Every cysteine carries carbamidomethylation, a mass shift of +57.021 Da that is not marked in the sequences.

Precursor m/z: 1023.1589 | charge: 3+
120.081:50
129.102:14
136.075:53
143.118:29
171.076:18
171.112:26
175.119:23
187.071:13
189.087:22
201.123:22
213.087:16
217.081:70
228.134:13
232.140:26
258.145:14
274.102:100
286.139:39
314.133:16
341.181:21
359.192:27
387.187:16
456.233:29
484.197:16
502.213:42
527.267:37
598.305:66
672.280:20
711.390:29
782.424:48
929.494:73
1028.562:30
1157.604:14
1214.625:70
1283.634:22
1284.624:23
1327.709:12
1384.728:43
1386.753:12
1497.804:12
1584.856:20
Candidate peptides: {"TDGLDPDTATADFYSLGLGEVFAIAASHGR": "99%"}
PTMs: none
Precursor mass error: -0.7 ppm
Bonds covered: 19 of 29
Neutral mass: 3066.455 Da
Peak assignments:
120.081	immonium F
136.075	immonium Y
143.118	GL-28 internal
171.112	GL internal
175.119	y(1)
187.071	AD internal
189.087	a(2)
201.123	SL internal
213.087	DP internal
217.081	b(2)
228.134	GLG internal
232.140	y(2)
258.145	SLG internal
274.102	b(3)
286.139	DGL internal
314.133	PDT internal
359.192	a(4)
387.187	b(4)
456.233	y(4)
502.213	b(5)
527.267	y(5)
598.305	y(6)
711.390	y(7)
782.424	y(8)
929.494	y(9)
1028.562	y(10)
1157.604	y(11)
1214.625	y(12)
1283.634	y(25)^2+
1327.709	y(13)
1384.728	y(14)
1497.804	y(15)
1584.856	y(16)

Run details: Proteins were digested with trypsin. The fragmentation method was HCD, and the measurements were made on Q Exactive HF.